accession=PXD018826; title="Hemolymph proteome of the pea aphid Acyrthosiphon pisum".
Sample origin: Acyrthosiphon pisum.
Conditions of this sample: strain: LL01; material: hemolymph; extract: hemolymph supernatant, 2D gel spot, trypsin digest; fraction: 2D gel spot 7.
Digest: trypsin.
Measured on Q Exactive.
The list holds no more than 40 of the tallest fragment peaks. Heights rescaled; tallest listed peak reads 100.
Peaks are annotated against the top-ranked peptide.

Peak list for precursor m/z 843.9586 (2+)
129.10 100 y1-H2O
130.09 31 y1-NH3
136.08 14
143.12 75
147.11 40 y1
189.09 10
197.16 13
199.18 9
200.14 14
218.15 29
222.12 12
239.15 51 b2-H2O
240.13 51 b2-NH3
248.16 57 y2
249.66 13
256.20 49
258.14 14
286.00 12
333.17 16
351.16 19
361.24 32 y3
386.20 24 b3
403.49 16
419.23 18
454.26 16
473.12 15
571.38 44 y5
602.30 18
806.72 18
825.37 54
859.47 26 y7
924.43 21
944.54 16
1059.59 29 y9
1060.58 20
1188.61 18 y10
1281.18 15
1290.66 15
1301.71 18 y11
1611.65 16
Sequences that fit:
- QKELESIC[+71.0371]NPIITK, probability 0.99
Calculated monoisotopic mass: 1685.9022 Da
Precursor mass error: +0.3 ppm
Cleavages seen: 8 of 13
Measured neutral mass: 1685.903 Da
Residues whose order the peaks leave open: Q1-E3, S6-I7, C8-N9, P10-I11